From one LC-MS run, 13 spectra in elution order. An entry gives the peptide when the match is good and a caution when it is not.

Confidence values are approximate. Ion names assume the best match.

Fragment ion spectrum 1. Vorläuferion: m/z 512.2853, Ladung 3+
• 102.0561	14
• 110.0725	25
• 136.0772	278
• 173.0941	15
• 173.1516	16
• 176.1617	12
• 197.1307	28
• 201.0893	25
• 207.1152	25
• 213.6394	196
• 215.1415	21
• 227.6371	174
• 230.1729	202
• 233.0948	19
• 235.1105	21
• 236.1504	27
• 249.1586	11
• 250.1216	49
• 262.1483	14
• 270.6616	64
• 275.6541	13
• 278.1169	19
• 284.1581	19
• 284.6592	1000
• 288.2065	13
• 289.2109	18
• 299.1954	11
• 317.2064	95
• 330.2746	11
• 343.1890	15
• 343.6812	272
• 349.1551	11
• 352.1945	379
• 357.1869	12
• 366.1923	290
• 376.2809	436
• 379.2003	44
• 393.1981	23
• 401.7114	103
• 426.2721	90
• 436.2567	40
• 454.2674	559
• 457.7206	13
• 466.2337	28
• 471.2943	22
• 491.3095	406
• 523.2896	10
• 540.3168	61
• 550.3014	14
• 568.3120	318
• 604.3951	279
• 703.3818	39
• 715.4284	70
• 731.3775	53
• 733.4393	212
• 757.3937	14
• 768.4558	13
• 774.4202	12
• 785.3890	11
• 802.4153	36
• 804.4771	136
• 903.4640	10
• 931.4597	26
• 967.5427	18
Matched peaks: {"376.28": "y1 +K[TMT6plex]", "491.31": "y2 +D", "604.40": "y3 +L", "733.44": "y4 +E", "804.48": "y5 +A", "967.54": "y6 +Y", "317.21": "b1 +[TMT6plex]-S", "454.27": "b2 +H", "227.64": "b2^2+", "568.31": "b3 +N", "284.66": "b3^2+", "731.38": "b4 +Y", "366.19": "b4^2+", "802.42": "b5 +A", "401.71": "b5^2+", "931.46": "b6 +E", "466.23": "b6^2+", "715.43": "y4-H2O", "436.26": "b2-H2O", "550.30": "b3-H2O", "275.65": "b3-H2O^2+", "357.19": "b4-H2O^2+", "785.39": "b5-NH3", "393.20": "b5-NH3^2+", "457.72": "b6-NH3^2+", "289.21": "a1", "426.27": "a2", "540.32": "a3", "703.38": "a4", "774.42": "a5", "903.46": "a6", "173.09": "int(AE-CO)", "201.09": "int(AE)", "207.12": "int(YA-CO)", "235.11": "int(YA)", "250.12": "int(NY-CO)", "278.12": "int(NY)", "349.16": "int(NYA)", "102.06": "Imm-E", "110.07": "Imm-H", "136.08": "Imm-Y", "230.17": "tag ion"}
Peptide call: [TMT6plex]-SHNYAELDK[TMT6plex] (almost certain, 99%)
Formula: C62[13C]8H109N15[15N]2O21
Calculated mass: 1533.8193 Da
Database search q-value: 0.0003
Protein match: Mycofactocin maturase MftC (Dhaf_3352, B8G2M0)

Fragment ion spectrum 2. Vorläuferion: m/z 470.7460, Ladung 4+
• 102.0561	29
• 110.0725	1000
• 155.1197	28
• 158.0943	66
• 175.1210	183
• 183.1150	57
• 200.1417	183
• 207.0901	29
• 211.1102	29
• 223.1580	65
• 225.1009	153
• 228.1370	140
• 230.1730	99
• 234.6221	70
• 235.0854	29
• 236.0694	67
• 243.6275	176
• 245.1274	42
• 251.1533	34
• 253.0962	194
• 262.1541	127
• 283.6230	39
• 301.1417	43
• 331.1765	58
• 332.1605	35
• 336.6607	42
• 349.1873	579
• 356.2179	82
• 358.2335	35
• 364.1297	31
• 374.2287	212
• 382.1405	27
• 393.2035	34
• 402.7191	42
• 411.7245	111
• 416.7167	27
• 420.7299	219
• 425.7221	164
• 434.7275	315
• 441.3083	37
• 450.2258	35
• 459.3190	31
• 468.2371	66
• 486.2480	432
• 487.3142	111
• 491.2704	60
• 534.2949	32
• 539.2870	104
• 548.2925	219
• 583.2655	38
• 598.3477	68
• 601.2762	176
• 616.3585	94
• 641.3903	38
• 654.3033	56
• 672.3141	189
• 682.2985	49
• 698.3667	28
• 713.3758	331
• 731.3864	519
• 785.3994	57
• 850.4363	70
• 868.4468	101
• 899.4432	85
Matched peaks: no assignments
Peptide call: unidentified

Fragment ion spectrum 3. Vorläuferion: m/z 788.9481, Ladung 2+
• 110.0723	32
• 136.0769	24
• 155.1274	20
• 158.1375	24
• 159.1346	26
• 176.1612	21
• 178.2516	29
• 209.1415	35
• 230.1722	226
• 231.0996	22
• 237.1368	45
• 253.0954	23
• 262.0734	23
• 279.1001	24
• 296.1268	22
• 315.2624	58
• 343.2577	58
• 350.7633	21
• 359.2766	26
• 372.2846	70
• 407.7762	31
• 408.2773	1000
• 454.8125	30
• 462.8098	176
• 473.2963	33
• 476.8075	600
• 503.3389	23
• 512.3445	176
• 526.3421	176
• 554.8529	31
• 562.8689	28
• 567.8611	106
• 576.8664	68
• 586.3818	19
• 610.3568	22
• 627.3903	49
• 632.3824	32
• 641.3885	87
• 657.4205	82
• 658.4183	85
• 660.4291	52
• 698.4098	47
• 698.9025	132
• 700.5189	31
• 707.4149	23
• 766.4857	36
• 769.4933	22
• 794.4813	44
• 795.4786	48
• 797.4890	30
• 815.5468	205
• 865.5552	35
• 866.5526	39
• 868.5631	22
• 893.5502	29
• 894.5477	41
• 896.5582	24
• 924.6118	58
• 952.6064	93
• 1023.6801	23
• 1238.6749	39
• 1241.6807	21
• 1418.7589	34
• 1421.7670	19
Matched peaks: {"296.13": "y2 +NY", "343.26": "b1 +[TMT6plex]-I", "700.52": "b2 +K[TMT6plex]", "815.55": "b3 +D", "952.61": "b4 +H", "476.81": "b4^2+", "526.34": "b5^2+ +V", "576.87": "b6^2+ +T", "641.39": "b7^2+ +E", "698.41": "b8^2+ +N", "279.10": "y2-NH3", "567.86": "b6-H2O^2+", "632.38": "b7-H2O^2+", "315.26": "a1", "924.61": "a4", "610.36": "int(K[TMT6plex]DH)", "110.07": "Imm-H", "136.08": "Imm-Y", "230.17": "tag ion"}
Peptide call: [TMT6plex]-IK[TMT6plex]DHVTENY (almost certain, 99%)
Formula: C65[13C]8H115N15[15N]2O21
Calculated mass: 1575.8663 Da
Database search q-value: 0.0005
Protein match: Hydrogen:quinone oxidoreductase (Dhaf_2742, B8FWF6)

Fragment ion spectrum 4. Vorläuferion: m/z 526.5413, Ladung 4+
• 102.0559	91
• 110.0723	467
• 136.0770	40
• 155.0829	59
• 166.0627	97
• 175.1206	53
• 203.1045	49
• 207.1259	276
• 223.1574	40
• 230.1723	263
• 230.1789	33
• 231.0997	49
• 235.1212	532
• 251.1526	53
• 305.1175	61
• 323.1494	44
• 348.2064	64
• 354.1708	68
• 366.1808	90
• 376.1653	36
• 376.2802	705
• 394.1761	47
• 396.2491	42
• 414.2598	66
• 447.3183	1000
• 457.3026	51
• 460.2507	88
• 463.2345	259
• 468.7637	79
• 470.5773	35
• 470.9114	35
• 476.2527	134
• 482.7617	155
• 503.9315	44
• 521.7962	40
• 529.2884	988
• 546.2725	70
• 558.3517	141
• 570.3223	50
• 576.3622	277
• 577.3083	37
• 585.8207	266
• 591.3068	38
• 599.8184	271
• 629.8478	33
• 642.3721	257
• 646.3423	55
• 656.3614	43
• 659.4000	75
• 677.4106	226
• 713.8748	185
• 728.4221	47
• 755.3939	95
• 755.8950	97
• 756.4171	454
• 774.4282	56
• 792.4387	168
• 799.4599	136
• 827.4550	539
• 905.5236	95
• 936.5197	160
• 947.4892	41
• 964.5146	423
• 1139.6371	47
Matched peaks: {"376.28": "y1 +K[TMT6plex]", "447.32": "y2 +A", "576.36": "y3 +E", "677.41": "y4 +T", "792.44": "y5 +D", "905.52": "y6 +L", "521.80": "y7^2+ +H", "1139.64": "y8 +P", "570.32": "y8^2+", "414.26": "b2 +[TMT6plex]-PS", "529.29": "b3 +D", "642.37": "b4 +L", "756.42": "b5 +N", "827.46": "b6 +A", "964.51": "b7 +H", "482.76": "b7^2+", "599.82": "b9^2+ +PH", "656.36": "b10^2+ +L", "713.87": "b11^2+ +D", "476.25": "b11^3+", "558.35": "y3-H2O", "659.40": "y4-H2O", "774.43": "y5-H2O", "629.85": "y9-H2O^2+", "396.25": "b2-H2O", "947.49": "b7-NH3", "591.31": "b9-NH3^2+", "755.39": "b12-H2O^2+", "728.42": "a5", "799.46": "a6", "936.52": "a7", "203.10": "int(TE-CO)", "207.13": "int(HP-CO)", "223.16": "int(HL-CO)", "231.10": "int(TE)", "235.12": "int(HP)", "251.15": "int(HL)", "323.15": "int(NAH)", "348.21": "int(PHL)", "366.18": "int(HLD)", "463.23": "int(PHLD)", "102.06": "Imm-E", "110.07": "Imm-H", "230.17": "tag ion", "755.90": "b12-H2O^2+ 13C"}
Peptide call: [TMT6plex]-PSDLNAHPHLDTEAK[TMT6plex] (almost certain, 99%)
Formula: C86[13C]8H149N23[15N]2O29
Calculated mass: 2102.1162 Da
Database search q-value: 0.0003
Protein match: Glutamine--fructose-6-phosphate aminotransferase [isomerizing] (glmS, B8FX13)

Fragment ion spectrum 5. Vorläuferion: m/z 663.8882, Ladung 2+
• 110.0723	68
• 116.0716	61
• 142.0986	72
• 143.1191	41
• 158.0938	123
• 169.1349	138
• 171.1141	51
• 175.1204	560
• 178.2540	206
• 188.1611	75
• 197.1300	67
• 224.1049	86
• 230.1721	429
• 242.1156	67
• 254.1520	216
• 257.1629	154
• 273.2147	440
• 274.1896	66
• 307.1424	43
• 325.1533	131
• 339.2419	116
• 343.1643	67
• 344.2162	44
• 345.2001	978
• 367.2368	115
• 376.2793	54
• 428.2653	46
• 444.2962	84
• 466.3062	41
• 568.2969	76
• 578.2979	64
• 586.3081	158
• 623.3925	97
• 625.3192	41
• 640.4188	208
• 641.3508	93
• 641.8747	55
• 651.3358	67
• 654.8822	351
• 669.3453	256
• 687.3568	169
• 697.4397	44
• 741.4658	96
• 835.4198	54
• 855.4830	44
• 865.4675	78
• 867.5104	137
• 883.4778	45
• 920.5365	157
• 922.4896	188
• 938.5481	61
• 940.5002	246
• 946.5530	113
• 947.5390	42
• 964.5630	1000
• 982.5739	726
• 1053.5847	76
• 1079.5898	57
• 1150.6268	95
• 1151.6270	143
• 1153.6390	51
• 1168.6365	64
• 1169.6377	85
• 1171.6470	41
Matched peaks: {"175.12": "y1 +R", "274.19": "y2 +V", "444.30": "y4 +GI", "640.42": "y6 +PV", "741.47": "y7 +T", "982.57": "y9 +P[Oxidation]Q", "345.20": "b1 +[TMT6plex]-D", "586.31": "b3 +P[Oxidation]Q", "687.36": "b4 +T", "883.48": "b6 +PV", "940.50": "b7 +G", "1053.58": "b8 +I", "158.09": "y1-NH3", "257.16": "y2-NH3", "623.39": "y6-NH3", "964.56": "y9-H2O", "568.30": "b3-H2O", "669.35": "b4-H2O", "865.47": "b6-H2O", "922.49": "b7-H2O", "855.48": "a6", "654.88": "prec-H2O^2+", "143.12": "int(GI-CO)", "169.13": "int(PV-CO)", "171.11": "int(GI)", "197.13": "int(PV)", "242.12": "int(P[Oxidation]Q)", "254.15": "int(PVG)", "325.15": "int(P[Oxidation]QT-H2O)", "343.16": "int(P[Oxidation]QT)", "367.24": "int(PVGI)", "466.31": "int(PVGIV)", "230.17": "tag ion"}
Peptide call: [TMT6plex]-DP[Oxidation]QTPVGIVR (more likely than not, 70%)

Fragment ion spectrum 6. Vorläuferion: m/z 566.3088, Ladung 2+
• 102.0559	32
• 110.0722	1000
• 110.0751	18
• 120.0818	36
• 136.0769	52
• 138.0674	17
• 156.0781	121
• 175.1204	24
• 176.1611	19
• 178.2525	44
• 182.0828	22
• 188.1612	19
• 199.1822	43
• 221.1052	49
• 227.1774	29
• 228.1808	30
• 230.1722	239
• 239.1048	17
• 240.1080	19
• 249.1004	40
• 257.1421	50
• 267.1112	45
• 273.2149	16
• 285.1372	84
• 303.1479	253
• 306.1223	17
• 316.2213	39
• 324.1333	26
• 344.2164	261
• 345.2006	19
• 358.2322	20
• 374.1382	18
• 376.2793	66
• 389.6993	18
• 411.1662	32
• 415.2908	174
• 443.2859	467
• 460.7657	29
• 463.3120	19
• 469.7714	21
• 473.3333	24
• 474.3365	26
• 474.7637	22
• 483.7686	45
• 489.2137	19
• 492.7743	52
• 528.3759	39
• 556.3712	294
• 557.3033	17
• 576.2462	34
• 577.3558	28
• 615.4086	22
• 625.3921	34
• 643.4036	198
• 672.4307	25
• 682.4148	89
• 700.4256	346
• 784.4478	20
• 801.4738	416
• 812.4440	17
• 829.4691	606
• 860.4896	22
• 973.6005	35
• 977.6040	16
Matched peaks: {"303.15": "y2 +HF", "489.21": "y4 +GE", "576.25": "y5 +S", "344.22": "b1 +[TMT6plex]-N", "443.29": "b2 +V", "556.37": "b3 +I", "643.40": "b4 +S", "700.43": "b5 +G", "829.47": "b6 +E", "483.77": "b7^2+ +H", "285.14": "y2-H2O", "625.39": "b4-H2O", "682.41": "b5-H2O", "812.44": "b6-NH3", "474.76": "b7-H2O^2+", "316.22": "a1", "415.29": "a2", "528.38": "a3", "615.41": "a4", "672.43": "a5", "801.47": "a6", "557.30": "prec-H2O^2+", "249.10": "int(EH-H2O)", "267.11": "int(EH)", "306.12": "int(GEH-H2O)", "324.13": "int(GEH)", "411.17": "int(SGEH)", "102.06": "Imm-E", "110.07": "Imm-H", "120.08": "Imm-F", "230.17": "tag ion"}
Peptide call: [TMT6plex]-NVISGEHF (almost certain, 99%)
Formula: C48[13C]4H79N12[15N]O15
Calculated mass: 1130.5923 Da
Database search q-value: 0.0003
Protein match: Adenosylhomocysteinase (ahcY, B8G010)

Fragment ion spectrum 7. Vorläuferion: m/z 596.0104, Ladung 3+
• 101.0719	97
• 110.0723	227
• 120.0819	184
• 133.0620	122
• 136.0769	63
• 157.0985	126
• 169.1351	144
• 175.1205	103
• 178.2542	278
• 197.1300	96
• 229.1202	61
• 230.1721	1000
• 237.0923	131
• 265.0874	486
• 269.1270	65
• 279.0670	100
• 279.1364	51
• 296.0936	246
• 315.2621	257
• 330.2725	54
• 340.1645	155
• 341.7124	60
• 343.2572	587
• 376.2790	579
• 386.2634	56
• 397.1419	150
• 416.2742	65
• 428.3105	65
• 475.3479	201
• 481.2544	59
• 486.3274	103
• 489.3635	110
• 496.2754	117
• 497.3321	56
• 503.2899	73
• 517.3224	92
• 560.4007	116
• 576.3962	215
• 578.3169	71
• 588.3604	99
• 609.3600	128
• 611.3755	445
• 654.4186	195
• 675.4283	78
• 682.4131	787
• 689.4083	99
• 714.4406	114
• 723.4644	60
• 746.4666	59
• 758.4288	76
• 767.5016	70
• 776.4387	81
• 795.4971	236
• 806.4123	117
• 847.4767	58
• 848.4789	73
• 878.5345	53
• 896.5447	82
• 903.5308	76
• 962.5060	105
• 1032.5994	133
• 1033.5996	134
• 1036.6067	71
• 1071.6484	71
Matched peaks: {"376.28": "y1 +K[TMT6plex]", "475.35": "y2 +V", "576.40": "y3 +T", "723.46": "y4 +F", "416.27": "b2 +[TMT6plex]-SV", "517.32": "b3 +T", "588.36": "b4 +A", "689.41": "b5 +T", "776.44": "b6 +S", "847.48": "b7 +A", "962.51": "b8 +D", "758.43": "b6-H2O", "120.08": "Imm-F", "230.17": "tag ion"}
Peptide call: [TMT6plex]-SVTATSADTFTVK[TMT6plex] (almost certain, 99%)
Formula: C73[13C]8H134N16[15N]2O26
Calculated mass: 1784.9926 Da
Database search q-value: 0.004
Protein match: Putative cell wall binding repeat 2-containing protein (Dhaf_4483, B8FWI6)

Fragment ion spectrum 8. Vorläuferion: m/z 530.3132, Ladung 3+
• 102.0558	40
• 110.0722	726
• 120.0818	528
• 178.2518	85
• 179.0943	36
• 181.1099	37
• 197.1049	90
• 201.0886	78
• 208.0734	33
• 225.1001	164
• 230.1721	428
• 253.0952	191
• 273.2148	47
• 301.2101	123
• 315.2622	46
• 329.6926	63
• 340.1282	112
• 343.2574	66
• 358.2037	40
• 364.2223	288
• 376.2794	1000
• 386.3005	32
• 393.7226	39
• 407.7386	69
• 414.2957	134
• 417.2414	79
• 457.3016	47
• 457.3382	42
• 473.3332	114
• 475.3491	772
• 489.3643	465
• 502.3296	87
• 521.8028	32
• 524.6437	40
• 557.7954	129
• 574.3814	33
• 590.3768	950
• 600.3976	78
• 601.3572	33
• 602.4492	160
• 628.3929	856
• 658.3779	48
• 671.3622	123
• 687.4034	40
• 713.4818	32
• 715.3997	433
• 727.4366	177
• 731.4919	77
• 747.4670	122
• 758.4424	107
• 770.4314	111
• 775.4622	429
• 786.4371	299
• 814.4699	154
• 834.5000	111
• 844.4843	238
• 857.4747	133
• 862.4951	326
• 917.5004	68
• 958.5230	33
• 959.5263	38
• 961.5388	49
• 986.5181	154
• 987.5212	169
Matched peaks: {"376.28": "y1 +K[TMT6plex]", "475.35": "y2 +V", "590.38": "y3 +D", "727.44": "y4 +H", "364.22": "y4^2+", "814.47": "y5 +S", "407.74": "y5^2+", "961.54": "y6 +F", "301.21": "b1 +[TMT6plex]-A", "414.30": "b2 +L", "628.39": "b4 +DV", "775.46": "b5 +F", "862.50": "b6 +S", "557.80": "b8^2+ +HD", "457.34": "y2-H2O", "521.80": "y7-H2O^2+", "844.48": "b6-H2O", "273.21": "a1", "386.30": "a2", "600.40": "a4", "747.47": "a5", "834.50": "a6", "197.10": "int(SH-CO)", "225.10": "int(SH)", "253.10": "int(HD)", "340.13": "int(SHD)", "110.07": "Imm-H", "120.08": "Imm-F", "230.17": "tag ion"}
Peptide call: [TMT6plex]-ALDVFSHDVK[TMT6plex] (almost certain, 99%)
Formula: C67[13C]8H119N15[15N]2O20
Calculated mass: 1587.9026 Da
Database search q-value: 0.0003
Protein match: Acetate kinase (ackA, B8FRT2)

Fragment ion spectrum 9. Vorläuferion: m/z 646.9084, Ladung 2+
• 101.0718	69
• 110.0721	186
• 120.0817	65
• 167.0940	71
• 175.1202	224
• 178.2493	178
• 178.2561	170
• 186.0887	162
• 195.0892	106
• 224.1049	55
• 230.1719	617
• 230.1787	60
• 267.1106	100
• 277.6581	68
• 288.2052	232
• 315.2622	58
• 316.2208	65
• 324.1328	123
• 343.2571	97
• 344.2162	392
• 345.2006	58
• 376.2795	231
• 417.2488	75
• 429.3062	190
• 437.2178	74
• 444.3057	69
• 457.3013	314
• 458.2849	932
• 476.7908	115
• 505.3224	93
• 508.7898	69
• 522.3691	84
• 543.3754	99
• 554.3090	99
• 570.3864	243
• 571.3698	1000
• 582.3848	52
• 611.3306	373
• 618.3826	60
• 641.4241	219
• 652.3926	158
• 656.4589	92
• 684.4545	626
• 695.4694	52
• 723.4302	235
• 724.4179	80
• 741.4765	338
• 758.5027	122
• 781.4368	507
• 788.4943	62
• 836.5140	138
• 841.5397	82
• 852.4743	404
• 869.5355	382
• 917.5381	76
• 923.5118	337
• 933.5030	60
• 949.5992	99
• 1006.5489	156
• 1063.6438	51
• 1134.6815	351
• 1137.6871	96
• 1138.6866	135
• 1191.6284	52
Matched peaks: {"376.28": "y1 +K[TMT6plex]", "505.32": "y2 +E", "652.39": "y3 +F", "723.43": "y4 +A", "836.51": "y5 +L", "949.60": "y6 +L", "344.22": "b1 +[TMT6plex]-N", "457.30": "b2 +L", "570.39": "b3 +L", "641.42": "b4 +A", "788.49": "b5 +F", "917.54": "b6 +E", "316.22": "a1", "429.31": "a2", "120.08": "Imm-F", "230.17": "tag ion"}
Peptide call: [TMT6plex]-NLLAFEK[TMT6plex] (almost certain, 99%)
Formula: C55[13C]8H103N11[15N]2O15
Calculated mass: 1291.7906 Da
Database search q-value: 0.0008
Protein match: Glycolate oxidase iron-sulfur subunit (Dhaf_4517, B8FWM0)

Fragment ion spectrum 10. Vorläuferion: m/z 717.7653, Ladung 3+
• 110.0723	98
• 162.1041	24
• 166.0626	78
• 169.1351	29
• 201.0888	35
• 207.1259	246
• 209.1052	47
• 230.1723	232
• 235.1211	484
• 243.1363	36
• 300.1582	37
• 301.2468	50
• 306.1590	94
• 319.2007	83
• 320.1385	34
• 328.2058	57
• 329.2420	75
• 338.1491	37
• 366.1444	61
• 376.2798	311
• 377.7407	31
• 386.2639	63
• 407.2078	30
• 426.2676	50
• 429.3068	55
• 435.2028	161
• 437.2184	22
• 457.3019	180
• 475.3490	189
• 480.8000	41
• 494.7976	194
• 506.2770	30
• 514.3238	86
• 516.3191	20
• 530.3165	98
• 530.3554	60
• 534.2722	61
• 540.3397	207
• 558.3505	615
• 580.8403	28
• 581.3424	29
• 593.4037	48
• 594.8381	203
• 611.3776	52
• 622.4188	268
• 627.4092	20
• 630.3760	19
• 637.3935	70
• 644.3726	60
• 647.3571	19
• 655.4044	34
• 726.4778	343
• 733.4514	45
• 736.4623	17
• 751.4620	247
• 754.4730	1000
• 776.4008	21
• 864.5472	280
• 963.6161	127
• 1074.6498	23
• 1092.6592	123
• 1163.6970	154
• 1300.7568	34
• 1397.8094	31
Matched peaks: {"376.28": "y1 +K[TMT6plex]", "475.35": "y2 +V", "622.42": "y3 +F", "751.46": "y4 +E", "864.55": "y5 +L", "963.62": "y6 +V", "1092.66": "y7 +E", "1163.70": "y8 +A", "1300.76": "y9 +H", "1397.81": "y10 +P", "329.24": "b1 +[TMT6plex]-V", "386.26": "b2 +G", "457.30": "b3 +A", "558.35": "b4 +T", "655.40": "b5 +P", "754.47": "b6 +V", "494.80": "b8^2+ +PH", "530.32": "b9^2+ +A", "594.84": "b10^2+ +E", "644.37": "b11^2+ +V", "733.45": "y4-H2O", "1074.65": "y7-H2O", "540.34": "b4-H2O", "637.39": "b5-H2O", "736.46": "b6-H2O", "301.25": "a1", "429.31": "a3", "530.36": "a4", "627.41": "a5", "726.48": "a6", "201.09": "int(AE)", "207.13": "int(PH-CO)", "209.11": "int(HA)", "235.12": "int(PH)", "243.14": "int(LE)", "300.16": "int(AEV)", "306.16": "int(PHA)", "320.14": "int(HAE-H2O)", "338.15": "int(HAE)", "435.20": "int(PHAE)", "437.22": "int(HAEV)", "534.27": "int(PHAEV)", "647.36": "int(PHAEVL)", "110.07": "Imm-H", "230.17": "tag ion"}
Peptide call: [TMT6plex]-VGATPVPHAEVLEFVK[TMT6plex] (almost certain, 99%)
Formula: C95[13C]8H165N21[15N]2O26
Calculated mass: 2150.2505 Da
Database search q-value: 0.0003
Protein match: Lipoprotein (Dhaf_1485, B8FP12)

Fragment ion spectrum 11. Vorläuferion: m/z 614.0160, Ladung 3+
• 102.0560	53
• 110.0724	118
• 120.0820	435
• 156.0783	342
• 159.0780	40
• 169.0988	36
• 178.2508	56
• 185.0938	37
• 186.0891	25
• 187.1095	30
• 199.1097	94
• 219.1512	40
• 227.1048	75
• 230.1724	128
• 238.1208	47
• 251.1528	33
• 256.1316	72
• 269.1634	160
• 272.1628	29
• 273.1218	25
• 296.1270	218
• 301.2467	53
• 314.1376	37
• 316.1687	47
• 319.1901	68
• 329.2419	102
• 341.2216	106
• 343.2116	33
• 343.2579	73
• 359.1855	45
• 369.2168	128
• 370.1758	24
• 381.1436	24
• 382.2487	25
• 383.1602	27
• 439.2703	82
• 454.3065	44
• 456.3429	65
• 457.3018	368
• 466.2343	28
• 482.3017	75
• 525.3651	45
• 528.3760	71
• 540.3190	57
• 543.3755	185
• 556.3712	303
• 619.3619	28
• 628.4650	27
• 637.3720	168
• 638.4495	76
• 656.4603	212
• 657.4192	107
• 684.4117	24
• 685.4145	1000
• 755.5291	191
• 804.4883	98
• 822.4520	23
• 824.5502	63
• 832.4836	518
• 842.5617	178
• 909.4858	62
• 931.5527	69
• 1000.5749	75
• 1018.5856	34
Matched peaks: {"156.08": "y1 +H", "269.16": "y2 +L", "382.25": "y3 +L", "439.27": "y4 +G", "540.32": "y5 +T", "637.37": "y6 +P", "319.19": "y6^2+", "822.45": "y8 +AN", "909.49": "y9 +S", "329.24": "b1 +[TMT6plex]-V", "457.30": "b2 +Q", "556.37": "b3 +V", "685.41": "b4 +E", "832.48": "b5 +F", "931.55": "b6 +V", "1018.59": "b7 +S", "251.15": "y2-H2O", "619.36": "y6-H2O", "1000.57": "b7-H2O", "301.25": "a1", "528.38": "a3", "657.42": "a4", "804.49": "a5", "159.08": "int(SA)", "169.10": "int(VS-H2O)", "186.09": "int(AN)", "187.11": "int(VS)", "199.11": "int(PT)", "238.12": "int(PTG-H2O)", "256.13": "int(PTG)", "272.16": "int(TGL)", "273.12": "int(SAN)", "369.22": "int(PTGL)", "370.18": "int(SANP)", "482.30": "int(PTGLL)", "102.06": "Imm-E", "110.07": "Imm-H", "120.08": "Imm-F", "230.17": "tag ion"}
Peptide call: [TMT6plex]-VQVEFVSANPTGLLH (almost certain, 99%)
Formula: C81[13C]4H135N20[15N]O24
Calculated mass: 1839.0093 Da
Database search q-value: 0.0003
Protein match: Arginine--tRNA ligase (argS, B8FZ89)

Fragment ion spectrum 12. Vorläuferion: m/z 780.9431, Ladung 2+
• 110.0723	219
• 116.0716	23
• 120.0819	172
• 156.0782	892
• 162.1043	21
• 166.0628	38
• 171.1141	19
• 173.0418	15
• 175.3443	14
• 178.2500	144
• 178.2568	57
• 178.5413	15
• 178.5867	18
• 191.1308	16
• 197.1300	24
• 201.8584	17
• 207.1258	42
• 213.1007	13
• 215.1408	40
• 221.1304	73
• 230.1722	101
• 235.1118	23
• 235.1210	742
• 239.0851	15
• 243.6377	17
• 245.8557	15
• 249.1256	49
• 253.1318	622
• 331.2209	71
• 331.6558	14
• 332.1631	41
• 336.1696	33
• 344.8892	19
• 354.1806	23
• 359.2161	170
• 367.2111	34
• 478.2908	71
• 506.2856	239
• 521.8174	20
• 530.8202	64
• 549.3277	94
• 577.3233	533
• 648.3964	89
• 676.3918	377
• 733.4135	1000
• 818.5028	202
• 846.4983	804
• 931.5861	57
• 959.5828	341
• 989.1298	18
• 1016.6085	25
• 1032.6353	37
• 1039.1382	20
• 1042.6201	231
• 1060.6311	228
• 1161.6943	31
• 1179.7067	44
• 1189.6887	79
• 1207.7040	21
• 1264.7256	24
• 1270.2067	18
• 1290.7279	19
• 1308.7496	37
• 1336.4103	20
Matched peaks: {"156.08": "y1 +H", "253.13": "y2 +P", "354.18": "y3 +T", "359.22": "b1 +[TMT6plex]-E", "506.29": "b2 +F", "577.32": "b3 +A", "676.39": "b4 +V", "733.41": "b5 +G", "846.50": "b6 +L", "959.58": "b7 +L", "1060.63": "b8 +T", "1207.70": "b9 +F", "1308.75": "b10 +T", "235.12": "y2-H2O", "336.17": "y3-H2O", "1042.62": "b8-H2O", "1189.69": "b9-H2O", "331.22": "a1", "478.29": "a2", "549.33": "a3", "648.40": "a4", "818.50": "a6", "931.59": "a7", "1032.64": "a8", "1179.71": "a9", "171.11": "int(AV)", "197.13": "int(LT-H2O)", "215.14": "int(LT)", "221.13": "int(TF-CO)", "249.13": "int(TF)", "110.07": "Imm-H", "120.08": "Imm-F", "230.17": "tag ion"}
Peptide call: [TMT6plex]-EFAVGLLTFTPH (almost certain, 99%)
Formula: C72[13C]4H114N15[15N]O19
Calculated mass: 1559.8551 Da
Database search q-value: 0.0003
Protein match: Nitrate reductase gamma subunit (Dhaf_0256, B8G0Q5)

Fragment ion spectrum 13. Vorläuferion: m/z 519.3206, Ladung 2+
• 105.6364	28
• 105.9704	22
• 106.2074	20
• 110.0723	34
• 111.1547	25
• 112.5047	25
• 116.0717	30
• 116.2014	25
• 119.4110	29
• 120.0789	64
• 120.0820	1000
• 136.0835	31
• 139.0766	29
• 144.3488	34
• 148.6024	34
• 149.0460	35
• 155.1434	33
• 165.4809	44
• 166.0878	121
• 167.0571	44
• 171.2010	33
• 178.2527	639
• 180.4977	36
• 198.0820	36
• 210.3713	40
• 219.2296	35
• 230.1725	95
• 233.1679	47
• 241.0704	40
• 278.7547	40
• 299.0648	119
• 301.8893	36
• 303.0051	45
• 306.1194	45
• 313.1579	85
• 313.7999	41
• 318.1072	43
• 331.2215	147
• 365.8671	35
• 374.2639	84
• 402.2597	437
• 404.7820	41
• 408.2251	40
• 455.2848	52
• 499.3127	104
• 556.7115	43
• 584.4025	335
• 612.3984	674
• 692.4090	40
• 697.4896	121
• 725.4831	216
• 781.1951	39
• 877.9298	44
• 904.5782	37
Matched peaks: {"166.09": "y1 +F", "313.16": "y2 +F", "331.22": "b1 +[TMT6plex]-T", "402.26": "b2 +A", "499.31": "b3 +P", "612.40": "b4 +I", "725.48": "b5 +L", "374.26": "a2", "584.40": "a4", "697.49": "a5", "120.08": "Imm-F", "230.17": "tag ion"}
Peptide call: [TMT6plex]-TAPILFF (almost certain, 98%)
Formula: C50[13C]4H81N8[15N]O11
Calculated mass: 1036.6160 Da
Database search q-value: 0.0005
Protein match: Stage 0 sporulation protein A homolog (Dhaf_2425, B8FU39)

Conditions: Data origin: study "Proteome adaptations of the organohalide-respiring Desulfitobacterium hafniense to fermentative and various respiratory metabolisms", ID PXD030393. Sample source (organism): Desulfitobacterium hafniense DCB-2. Recorded for this sample: strain: DCB-2; material: cells; extract: OFF-Gel peptide fraction; fraction: 05. The digestion used trypsin. The mass spectrometer used was Orbitrap Fusion Lumos, with HCD as the fragmentation method.